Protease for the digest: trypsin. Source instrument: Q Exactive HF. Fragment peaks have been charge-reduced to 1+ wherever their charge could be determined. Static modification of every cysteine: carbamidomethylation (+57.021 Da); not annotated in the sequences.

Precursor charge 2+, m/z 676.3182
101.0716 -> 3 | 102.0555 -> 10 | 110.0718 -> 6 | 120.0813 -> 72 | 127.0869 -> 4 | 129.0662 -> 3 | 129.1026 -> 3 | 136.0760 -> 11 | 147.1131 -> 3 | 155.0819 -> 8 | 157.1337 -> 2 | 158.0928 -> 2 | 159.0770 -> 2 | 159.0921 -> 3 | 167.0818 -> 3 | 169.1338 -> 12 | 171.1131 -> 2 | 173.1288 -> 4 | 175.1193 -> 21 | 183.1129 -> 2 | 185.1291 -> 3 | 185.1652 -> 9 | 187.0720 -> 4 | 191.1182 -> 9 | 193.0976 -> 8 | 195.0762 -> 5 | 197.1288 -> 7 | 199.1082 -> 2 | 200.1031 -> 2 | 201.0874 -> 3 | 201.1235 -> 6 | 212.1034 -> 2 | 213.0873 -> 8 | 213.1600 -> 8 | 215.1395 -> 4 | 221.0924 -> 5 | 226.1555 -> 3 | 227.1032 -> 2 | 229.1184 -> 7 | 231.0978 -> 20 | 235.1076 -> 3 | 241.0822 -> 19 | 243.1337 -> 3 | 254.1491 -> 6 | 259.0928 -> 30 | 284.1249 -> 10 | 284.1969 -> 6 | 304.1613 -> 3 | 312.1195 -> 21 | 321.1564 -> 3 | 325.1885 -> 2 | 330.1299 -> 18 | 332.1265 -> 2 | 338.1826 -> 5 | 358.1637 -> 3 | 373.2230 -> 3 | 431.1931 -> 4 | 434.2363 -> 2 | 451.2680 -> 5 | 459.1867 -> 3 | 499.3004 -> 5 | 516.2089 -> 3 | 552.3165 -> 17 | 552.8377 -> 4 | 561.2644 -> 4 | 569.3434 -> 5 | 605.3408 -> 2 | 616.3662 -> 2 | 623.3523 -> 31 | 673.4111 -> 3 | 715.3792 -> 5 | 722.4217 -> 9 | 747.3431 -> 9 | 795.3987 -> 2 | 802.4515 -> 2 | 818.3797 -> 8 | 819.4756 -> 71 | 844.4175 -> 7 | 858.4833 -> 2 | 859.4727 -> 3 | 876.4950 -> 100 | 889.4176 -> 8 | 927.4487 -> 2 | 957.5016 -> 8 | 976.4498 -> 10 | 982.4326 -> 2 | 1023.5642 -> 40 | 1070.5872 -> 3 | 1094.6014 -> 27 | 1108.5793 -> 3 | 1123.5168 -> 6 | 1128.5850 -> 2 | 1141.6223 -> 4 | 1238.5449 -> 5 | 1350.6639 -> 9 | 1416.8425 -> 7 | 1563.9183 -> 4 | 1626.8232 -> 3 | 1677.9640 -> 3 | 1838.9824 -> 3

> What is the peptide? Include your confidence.
IDFSAAWQEER (99%)

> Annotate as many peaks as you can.
* 101.0716 = immonium Q
* 102.0555 = immonium E
* 120.0813 = immonium F
* 158.0928 = y1-NH3
* 159.0921 = immonium W
* 175.1193 = y1
* 201.1235 = a2
* 229.1184 = b2
* 304.1613 = y2
* 561.2644 = y4
* 747.3431 = y5
* 818.3797 = y6
* 889.4176 = y7
* 976.4498 = y8
* 1123.5168 = y9
* 1238.5449 = y10